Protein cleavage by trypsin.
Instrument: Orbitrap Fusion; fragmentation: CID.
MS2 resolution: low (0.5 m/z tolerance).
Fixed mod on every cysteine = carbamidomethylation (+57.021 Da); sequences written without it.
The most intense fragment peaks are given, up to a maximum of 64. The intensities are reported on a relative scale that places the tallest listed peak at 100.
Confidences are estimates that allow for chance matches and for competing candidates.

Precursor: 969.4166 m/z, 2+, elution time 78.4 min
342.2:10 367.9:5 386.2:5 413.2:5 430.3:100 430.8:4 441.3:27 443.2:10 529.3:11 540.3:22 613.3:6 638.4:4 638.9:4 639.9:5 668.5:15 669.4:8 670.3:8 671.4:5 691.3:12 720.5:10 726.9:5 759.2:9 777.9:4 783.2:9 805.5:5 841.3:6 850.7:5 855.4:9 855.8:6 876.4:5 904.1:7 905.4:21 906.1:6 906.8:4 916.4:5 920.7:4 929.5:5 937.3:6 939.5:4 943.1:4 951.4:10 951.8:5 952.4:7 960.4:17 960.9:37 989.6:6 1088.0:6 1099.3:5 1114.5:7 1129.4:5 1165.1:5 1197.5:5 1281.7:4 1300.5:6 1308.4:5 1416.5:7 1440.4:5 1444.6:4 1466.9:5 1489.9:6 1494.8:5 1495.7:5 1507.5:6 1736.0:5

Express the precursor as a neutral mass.
Multiplying (m/z − 1.00728) by 2 gives a neutral mass of 1936.819 Da.

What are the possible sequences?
{"QGWYECQMGQGGLGPGGR": "99%"}

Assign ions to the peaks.
905.4 → y17++
960.4 → parent-H2O++
443.2 → y5+
855.4 → y10+
670.3 → y8+
952.4 → b7+
1114.5 → y12+
613.3 → y7+
386.2 → y4+

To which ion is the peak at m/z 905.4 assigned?
That's y17++ at m/z 905.4, in other words the last 17 residues (GWYECQMGQGGLGPGGR), charge 2+.

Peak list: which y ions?
y4, y5, y7, y8, y10, y12 and y17.

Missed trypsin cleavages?
No missed cleavages.

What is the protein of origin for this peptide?
Beta-glucosidase (AB1Y20_018712, A0AB34JPX0), residues 225 to 242.